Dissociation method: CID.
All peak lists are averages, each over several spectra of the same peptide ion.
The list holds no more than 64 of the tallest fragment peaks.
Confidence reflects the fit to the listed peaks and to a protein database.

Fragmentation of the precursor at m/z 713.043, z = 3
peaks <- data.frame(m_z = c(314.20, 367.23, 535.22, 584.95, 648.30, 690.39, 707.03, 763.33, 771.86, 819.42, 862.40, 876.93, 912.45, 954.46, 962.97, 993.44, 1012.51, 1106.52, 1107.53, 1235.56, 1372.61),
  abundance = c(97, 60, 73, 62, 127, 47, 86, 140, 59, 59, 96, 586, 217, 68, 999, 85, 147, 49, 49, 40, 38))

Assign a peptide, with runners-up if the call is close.
IVTAPLGLHELMVDIMNDR
Reliability: 99%
Alternatives: n/a

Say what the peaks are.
[(535.22, "y4"), (648.30, "y5"), (763.33, "y6"), (862.40, "y7"), (993.44, "y8"), (1106.52, "y9"), (1235.56, "y10"), (1372.61, "y11"), (771.86, "y13++"), (876.93, "y15++"), (912.45, "y16++"), (962.97, "y17++"), (1012.51, "y18++"), (314.20, "b3"), (954.46, "y17-NH3++"), (367.23, "b4-H2O"), (707.03, "p-H2O+++"), (1107.53, "y9 isotope")]

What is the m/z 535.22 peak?
Identity of m/z 535.22: y4 - the last 4 residues (MNDR), charge 1+.

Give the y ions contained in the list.
y4, y5, y6, y7, y8, y9, y10, y11, y13, y15, y16, y17 and y18.

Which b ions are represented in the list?
b3.